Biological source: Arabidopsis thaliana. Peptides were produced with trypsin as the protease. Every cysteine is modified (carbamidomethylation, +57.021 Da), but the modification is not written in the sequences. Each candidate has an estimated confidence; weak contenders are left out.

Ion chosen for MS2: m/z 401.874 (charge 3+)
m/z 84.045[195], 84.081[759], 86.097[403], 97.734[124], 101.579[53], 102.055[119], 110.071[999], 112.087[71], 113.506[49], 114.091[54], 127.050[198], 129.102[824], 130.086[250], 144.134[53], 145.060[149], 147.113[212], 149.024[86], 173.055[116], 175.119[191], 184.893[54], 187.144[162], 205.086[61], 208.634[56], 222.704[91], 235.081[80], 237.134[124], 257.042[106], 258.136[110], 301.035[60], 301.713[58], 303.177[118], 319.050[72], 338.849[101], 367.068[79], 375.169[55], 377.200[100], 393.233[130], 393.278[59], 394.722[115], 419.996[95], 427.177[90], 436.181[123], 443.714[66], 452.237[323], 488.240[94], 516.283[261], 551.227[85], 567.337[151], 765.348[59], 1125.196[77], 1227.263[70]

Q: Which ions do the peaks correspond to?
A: 175.119 y1 +R | 303.177 y2 +Q | 208.634 y3^2 +L | 394.722 y6^2 +RES | 452.237 y7^2 +D | 516.283 y8^2 +K | 173.055 b2 +GD | 145.060 a2 | 84.045 immonium E-H2O | 84.081 immonium K-NH3 | 86.097 immonium L/I | 102.055 immonium E | 112.087 immonium R-NH3

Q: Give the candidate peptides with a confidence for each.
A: GDKDRESLQR (confidence 99%)

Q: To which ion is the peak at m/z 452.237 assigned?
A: m/z 452.237: y7^2, the last 7 residues (DRESLQR), charge 2+.

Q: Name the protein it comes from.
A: Threonine--tRNA ligase, mitochondrial 1 (THRRS, O04630), residues 281 to 290; the same sequence is also encoded elsewhere (other genes: 3).

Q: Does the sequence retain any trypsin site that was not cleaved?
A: missed=2; after K3 and R5.

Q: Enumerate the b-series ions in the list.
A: b2.